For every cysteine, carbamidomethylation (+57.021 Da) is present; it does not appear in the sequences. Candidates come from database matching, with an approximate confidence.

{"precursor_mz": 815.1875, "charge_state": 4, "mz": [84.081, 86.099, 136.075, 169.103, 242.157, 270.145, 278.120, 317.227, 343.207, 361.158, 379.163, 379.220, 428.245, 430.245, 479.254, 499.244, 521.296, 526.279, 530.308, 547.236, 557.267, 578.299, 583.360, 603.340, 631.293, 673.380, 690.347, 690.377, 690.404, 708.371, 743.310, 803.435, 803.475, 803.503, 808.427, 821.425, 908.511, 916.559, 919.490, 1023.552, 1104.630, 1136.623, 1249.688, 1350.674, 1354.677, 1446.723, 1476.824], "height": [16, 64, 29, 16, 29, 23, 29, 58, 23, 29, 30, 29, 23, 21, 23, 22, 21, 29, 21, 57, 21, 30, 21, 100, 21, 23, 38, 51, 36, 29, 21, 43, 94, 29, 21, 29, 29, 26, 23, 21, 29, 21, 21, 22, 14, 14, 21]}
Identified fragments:
ion	m/z
y6	603.340
y8	803.475
immonium L/I	86.099
b4-H2O	547.236
y7	690.377
b3	379.163
y11	1104.630
immonium Y	136.075
b3-H2O	361.158
y9	916.559
y4-NH3	428.245
immonium K-NH3	84.081
Suggested sequence: YNTWVLQDTVLESHLQLLSTILSSAQGLK (confidence 60%)

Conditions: Species: Homo sapiens. Conditions of this sample: material: induced pluripotent stem cells; strain: 32R1-P32. The protease here was trypsin. MS used: TripleTOF 5600.